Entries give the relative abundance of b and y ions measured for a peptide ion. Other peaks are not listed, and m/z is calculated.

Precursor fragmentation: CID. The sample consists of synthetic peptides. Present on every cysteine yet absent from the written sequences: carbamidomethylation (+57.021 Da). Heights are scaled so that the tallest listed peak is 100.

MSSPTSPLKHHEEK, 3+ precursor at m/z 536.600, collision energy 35
[203.103,1%] y3++
[219.080,7%] b2+
[271.632,1%] y4++
[276.155,4%] y2+
[306.112,2%] b3+
[340.162,3%] y5++
[403.165,1%] b4+
[404.209,1%] y6++
[405.198,1%] y3+
[460.751,3%] y7++
[465.242,1%] b9++
[504.212,3%] b5+
[509.277,4%] y8++
[542.257,1%] y4+
[552.793,3%] y9++
[591.244,1%] b6+
[602.301,1%] b11++
[603.317,3%] y10++
[651.844,36%] y11++
[666.822,7%] b12++
[679.316,3%] y5+
[688.297,1%] b7+
[695.360,54%] y12++
[731.343,3%] b13++
[738.876,100%] y13++
[801.381,1%] b8+
[807.411,1%] y6+
[920.495,1%] y7+
[929.476,1%] b9+
[1017.548,1%] y8+
[1066.535,1%] b10+
[1104.580,1%] y9+
[1205.627,1%] y10+

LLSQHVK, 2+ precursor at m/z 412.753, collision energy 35
[147.113,4%] y1+
[227.175,20%] b2+
[246.181,4%] y2+
[256.153,2%] y4++
[299.669,5%] y5++
[314.207,2%] b3+
[339.700,1%] b6++
[356.211,14%] y6++
[383.240,3%] y3+
[442.266,1%] b4+
[511.299,3%] y4+
[579.325,6%] b5+
[598.331,100%] y5+
[678.393,11%] b6+
[711.415,7%] y6+

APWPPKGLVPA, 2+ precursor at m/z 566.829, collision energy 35
[169.097,2%] b2+
[187.108,31%] y2+
[286.176,3%] y3+
[339.192,1%] b6++
[341.218,1%] y7++
[355.176,11%] b3+
[399.260,1%] y4+
[424.245,1%] b8++
[452.229,6%] b4+
[456.282,1%] y5+
[473.779,10%] b9++
[482.784,25%] y9++
[522.305,72%] b10++
[531.311,9%] y10++
[549.282,21%] b5+
[584.377,3%] y6+
[677.377,1%] b6+
[681.429,2%] y7+
[778.482,20%] y8+
[847.482,4%] b8+
[946.551,100%] b9+
[964.561,3%] y9+
[1043.604,1%] b10+

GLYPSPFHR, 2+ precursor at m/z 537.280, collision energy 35
[171.113,1%] b2+
[175.119,2%] y1+
[278.653,4%] y4++
[312.178,2%] y2+
[322.169,3%] y5++
[334.176,13%] b3+
[370.696,54%] y6++
[431.229,1%] b4+
[450.224,1%] b8++
[452.227,76%] y7++
[459.246,1%] y3+
[518.261,2%] b5+
[556.299,17%] y4+
[615.314,1%] b6+
[643.331,8%] y5+
[740.384,100%] y6+
[762.382,1%] b7+
[899.441,2%] b8+
[903.447,3%] y7+

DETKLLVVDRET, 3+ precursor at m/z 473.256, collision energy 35
[203.108,1%] y3++
[237.613,1%] b4++
[245.077,13%] b2+
[249.108,1%] y2+
[260.622,1%] y4++
[294.155,1%] b5++
[310.156,1%] y5++
[346.124,2%] b3+
[350.697,1%] b6++
[405.209,8%] y3+
[472.774,1%] y8++
[474.219,1%] b4+
[507.279,2%] b9++
[520.236,76%] y4+
[536.822,6%] y9++
[585.330,4%] b10++
[587.304,59%] b5+
[587.346,59%] y10++
[619.305,100%] y5+
[649.851,10%] b11++
[651.867,2%] y11++
[700.388,44%] b6+
[718.373,15%] y6+
[799.456,43%] b7+
[831.457,1%] y7+
[898.524,1%] b8+
[944.541,1%] y8+
[1013.551,1%] b9+
[1072.636,1%] y9+

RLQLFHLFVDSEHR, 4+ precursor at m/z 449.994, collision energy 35
[156.593,1%] y2++
[175.119,4%] y1+
[215.098,2%] y5+++
[221.114,1%] y3++
[248.121,1%] y6+++
[256.171,1%] b4++
[264.630,9%] y4++
[265.826,1%] b6+++
[270.192,1%] b2+
[297.144,1%] y7+++
[303.520,1%] b7+++
[312.178,8%] y2+
[322.143,1%] y5++
[329.705,1%] b5++
[352.543,1%] b8+++
[371.678,2%] y6++
[380.525,3%] y9+++
[398.235,9%] b6++
[398.251,9%] b3+
[423.908,100%] b10+++
[429.547,32%] y10+++
[441.220,16%] y3+
[454.777,5%] b7++
[495.933,1%] b12+++
[501.754,5%] y8++
[511.335,5%] b4+
[528.253,15%] y4+
[528.311,15%] b8++
[541.619,1%] b13+++
[547.623,2%] y13+++
[570.283,5%] y9++
[577.845,4%] b9++
[635.359,19%] b10++
[643.279,5%] y5+
[658.404,7%] b5+
[678.875,1%] b11++
[700.359,1%] y11++
[742.348,2%] y6+
[743.396,2%] b12++
[764.389,1%] y12++
[795.462,1%] b6+
[889.416,1%] y7+
[908.547,1%] b7+
[1002.500,1%] y8+
[1055.615,1%] b8+
[1139.559,1%] y9+

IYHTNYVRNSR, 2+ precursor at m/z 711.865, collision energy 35
[262.151,8%] y2+
[277.155,4%] b2+
[315.156,1%] b5++
[316.185,3%] y5++
[376.194,23%] y3+
[414.214,53%] b3+
[446.222,2%] b7++
[454.738,5%] y7++
[505.262,20%] y8++
[515.261,38%] b4+
[524.272,5%] b8++
[532.295,14%] y4+
[573.792,100%] y9++
[581.294,7%] b9++
[624.810,16%] b10++
[629.304,23%] b5+
[631.363,12%] y5+
[655.323,56%] y10++
[792.367,14%] b6+
[794.427,15%] y6+
[891.436,91%] b7+
[908.470,14%] y7+
[1009.517,21%] y8+
[1047.537,21%] b8+
[1146.576,11%] y9+
[1161.580,13%] b9+
[1248.612,35%] b10+
[1309.640,1%] y10+

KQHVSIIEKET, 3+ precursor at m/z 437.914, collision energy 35
[129.084,4%] b2++
[189.105,1%] y3++
[197.614,2%] b3++
[247.148,12%] b4++
[249.108,3%] y2+
[253.626,1%] y4++
[257.161,2%] b2+
[290.664,48%] b5++
[310.169,39%] y5++
[347.206,41%] b6++
[366.711,23%] y6++
[377.203,25%] y3+
[394.220,46%] b3+
[403.748,38%] b7++
[410.227,9%] y7++
[459.761,11%] y8++
[468.269,8%] b8++
[493.288,20%] b4+
[506.246,66%] y4+
[528.290,4%] y9++
[532.317,15%] b9++
[580.320,24%] b5+
[592.320,7%] y10++
[596.838,44%] b10++
[619.330,100%] y5+
[693.404,20%] b6+
[732.414,35%] y6+
[806.488,3%] b7+
[819.446,19%] y7+
[918.514,2%] y8+
[935.531,4%] b8+
[1063.626,1%] b9+

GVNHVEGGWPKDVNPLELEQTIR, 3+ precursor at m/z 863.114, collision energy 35
[254.137,1%] b5++
[271.140,1%] b3+
[288.203,2%] y2+
[347.169,1%] b7++
[380.222,5%] y6++
[389.251,4%] y3+
[408.199,9%] b4+
[468.720,3%] b9++
[501.285,3%] y8++
[507.267,22%] b5+
[517.246,7%] b10++
[517.309,7%] y4+
[549.811,8%] y9++
[581.294,2%] b11++
[606.833,7%] y10++
[636.310,13%] b6+
[638.807,10%] b12++
[646.352,16%] y5+
[656.367,5%] y11++
[688.341,27%] b13++
[693.331,9%] b7+
[713.880,8%] y12++
[745.363,34%] b14++
[750.353,21%] b8+
[759.436,25%] y6+
[826.454,100%] y14++
[850.431,6%] b16++
[888.479,22%] y7+
[914.952,10%] b17++
[919.494,11%] y15++
[936.432,40%] b9+
[948.005,3%] y16++
[971.495,8%] b18++
[976.515,20%] y17++
[1001.563,11%] y8+
[1033.485,3%] b10+
[1041.037,49%] y18++
[1098.615,53%] y9+
[1150.569,6%] b21++
[1161.580,3%] b11+
[1207.111,4%] b22++
[1212.658,23%] y10+
[1216.122,3%] y21++
[1265.656,2%] y22++
[1276.607,3%] b12+
[1311.727,8%] y11+
[1375.675,4%] b13+
[1426.754,5%] y12+
[1489.718,7%] b14+
[1554.849,2%] y13+